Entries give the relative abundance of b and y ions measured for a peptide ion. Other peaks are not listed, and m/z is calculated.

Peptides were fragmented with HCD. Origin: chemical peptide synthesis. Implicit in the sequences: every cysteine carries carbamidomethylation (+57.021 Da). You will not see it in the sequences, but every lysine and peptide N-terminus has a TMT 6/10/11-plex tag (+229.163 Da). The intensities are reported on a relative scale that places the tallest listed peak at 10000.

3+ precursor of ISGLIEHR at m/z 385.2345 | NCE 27
842.5185 300 [b6]
811.4421 100 [y7]
713.4759 700 [b5]
667.3886 100 [y5]
600.3918 8501 [b4]
554.3045 3799 [y4]
487.3078 10000 [b3]
441.2205 7798 [y3]
430.2863 800 [b2]
343.2543 900 [b1]
334.1979 200 [y5^2]
312.1779 5098 [y2]
277.6559 1801 [y4^2]
221.1139 200 [y3^2]
175.1190 2000 [y1]
156.5926 600 [y2^2]

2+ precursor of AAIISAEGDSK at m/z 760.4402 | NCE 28
1219.6731 200 [y10]
1148.6360 300 [y9]
1057.5728 1100 [b9]
1035.5520 1300 [y8]
922.4679 2500 [y7]
885.5243 1000 [b7]
835.4359 1100 [y6]
764.3987 1300 [y5]
756.4817 800 [b6]
685.4446 1600 [b5]
635.3562 2200 [y4]
598.4125 3701 [b4]
578.3347 400 [y3]
485.3285 6802 [b3]
463.3078 10000 [y2]
376.2757 1600 [y1]
372.2444 5698 [b2]
301.2073 4399 [b1]

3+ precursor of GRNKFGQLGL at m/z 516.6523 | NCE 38
1105.6567 408 [y8]
991.6138 204 [y7]
708.9274 2246 [b9^2]
680.4167 1837 [b8^2]
631.3826 1428 [y9^2]
623.8747 10000 [b7^2]
559.8454 5104 [b6^2]
557.3357 816 [b3]
496.3105 408 [y7^2]
457.8004 1020 [b4^2]
443.2928 408 [b2]
430.2660 204 [y4]
302.2074 1633 [y3]
287.1917 408 [b1]
279.1715 1225 [b3^2]
222.1500 2040 [b2^2]
189.1234 9387 [y2]
132.1019 6734 [y1]